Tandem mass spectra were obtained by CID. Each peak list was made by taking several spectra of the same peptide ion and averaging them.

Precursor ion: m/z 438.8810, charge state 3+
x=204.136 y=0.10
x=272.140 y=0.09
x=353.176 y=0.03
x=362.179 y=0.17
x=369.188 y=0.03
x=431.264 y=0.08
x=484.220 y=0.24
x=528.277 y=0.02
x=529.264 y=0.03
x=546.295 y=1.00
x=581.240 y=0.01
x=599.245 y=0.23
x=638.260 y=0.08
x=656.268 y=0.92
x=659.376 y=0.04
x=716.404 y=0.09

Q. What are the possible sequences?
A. RDPDDGIDNIGK
Confidence: confident

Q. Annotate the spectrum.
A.
204.136: y2
272.140: b2
369.188: b3
431.264: y4
484.220: b4
528.277: y5-H2O
529.264: y5-NH3
546.295: y5
581.240: b5-H2O
599.245: b5
638.260: b6-H2O
656.268: b6
659.376: y6
716.404: y7

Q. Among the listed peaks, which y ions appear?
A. y2, y4, y5, y6 and y7.

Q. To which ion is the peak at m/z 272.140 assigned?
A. m/z 272.140 is labelled b2, which refers to the first 2 residues (RD), charge 1+.

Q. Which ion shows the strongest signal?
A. The identity of the m/z 546.295 peak is y5: the last 5 residues (DNIGK), charge 1+.

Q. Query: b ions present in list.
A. b2, b3, b4, b5 and b6.